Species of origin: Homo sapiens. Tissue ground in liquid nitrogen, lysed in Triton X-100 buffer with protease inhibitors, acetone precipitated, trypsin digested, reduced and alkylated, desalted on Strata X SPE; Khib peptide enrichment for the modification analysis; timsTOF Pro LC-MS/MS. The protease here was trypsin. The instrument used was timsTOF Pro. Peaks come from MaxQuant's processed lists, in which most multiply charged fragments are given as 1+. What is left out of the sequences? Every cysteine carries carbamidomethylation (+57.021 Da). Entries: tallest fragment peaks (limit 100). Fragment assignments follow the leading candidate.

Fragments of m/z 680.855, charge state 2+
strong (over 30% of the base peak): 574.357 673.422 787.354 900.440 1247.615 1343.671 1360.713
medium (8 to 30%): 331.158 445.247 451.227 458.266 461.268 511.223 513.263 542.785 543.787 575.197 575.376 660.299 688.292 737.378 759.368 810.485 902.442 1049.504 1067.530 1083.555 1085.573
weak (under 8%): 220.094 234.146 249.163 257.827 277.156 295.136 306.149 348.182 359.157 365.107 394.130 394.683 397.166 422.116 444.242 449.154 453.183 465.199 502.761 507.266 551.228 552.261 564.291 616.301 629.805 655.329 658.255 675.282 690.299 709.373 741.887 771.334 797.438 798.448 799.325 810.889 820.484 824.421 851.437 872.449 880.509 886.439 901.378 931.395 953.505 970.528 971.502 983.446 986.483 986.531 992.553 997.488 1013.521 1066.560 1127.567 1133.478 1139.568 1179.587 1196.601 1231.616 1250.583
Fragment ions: y2 +SK at 234.146; y3 +N at 348.182; y4 +L at 461.268; y5 +L at 574.357; y6 +V at 673.422; y7 +H at 810.485; y8 +C at 970.528; y9 2+ +N at 542.785; y10 +Y at 1247.615; b2 +IY at 277.156; b4 +NC at 551.228; b5 +H at 688.292; b6 +V at 787.354; b7 +L at 900.440; b8 +L at 1013.521; b8 2+ at 507.266; b9 +N at 1127.567; b9 2+ at 564.291; y3-NH3 at 331.158; y4-NH3 at 444.242; y8-NH3 at 953.505; y9-H2O at 1066.560; y9-NH3 at 1067.530; b10-H2O at 1196.601; a2 at 249.163; a7 at 872.449; prec at 1360.713; internal CHV at 397.166
Candidate sequences:
  IYNCHVLLNSK - 0.99
Elemental formula: C60H97N17O17S
Share of listed intensity explained: 54%
From protein: Deaminated glutathione amidase (NIT1, Q86X76)
Organism: Homo sapiens
Observed mass: 1359.695 Da